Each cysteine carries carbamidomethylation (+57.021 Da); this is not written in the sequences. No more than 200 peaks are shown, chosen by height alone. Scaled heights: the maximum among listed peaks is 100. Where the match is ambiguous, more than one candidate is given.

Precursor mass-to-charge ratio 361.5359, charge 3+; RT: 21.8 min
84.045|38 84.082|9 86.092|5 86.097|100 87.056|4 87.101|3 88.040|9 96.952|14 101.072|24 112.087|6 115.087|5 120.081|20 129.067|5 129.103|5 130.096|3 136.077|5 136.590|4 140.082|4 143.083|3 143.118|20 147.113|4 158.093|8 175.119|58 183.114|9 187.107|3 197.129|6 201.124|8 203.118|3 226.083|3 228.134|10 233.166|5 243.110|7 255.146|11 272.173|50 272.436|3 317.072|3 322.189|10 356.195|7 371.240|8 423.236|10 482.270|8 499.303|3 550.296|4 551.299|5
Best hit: LNQLDQVPR
Assignment confidence: high
Also possible: -
Modifications: none | Calculated mass: 1081.5880 Da | Error: -2.0 ppm | Matched intensity: 68% | Bonds covered: 6 of 8 | Measured neutral mass: 1081.586 Da
Peak annotations: imm L/I at 86.097, y1 at 175.119, y2 at 272.173, imm Q-NH3 at 84.045, imm Q at 101.072, y2-NH3 at 255.146, b2 at 228.134, imm D at 88.040, y4-NH3 at 482.270, y1-NH3 at 158.093, y3 at 371.240, NQ internal at 243.110, b3 at 356.195, VP internal at 197.129, imm R-NH3 at 112.087, imm N at 87.056, y2²⁺ at 136.590, imm L/I M+1 at 87.101, y4 at 499.303

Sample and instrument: The proteins underwent trypsin digestion. Frag. method: HCD.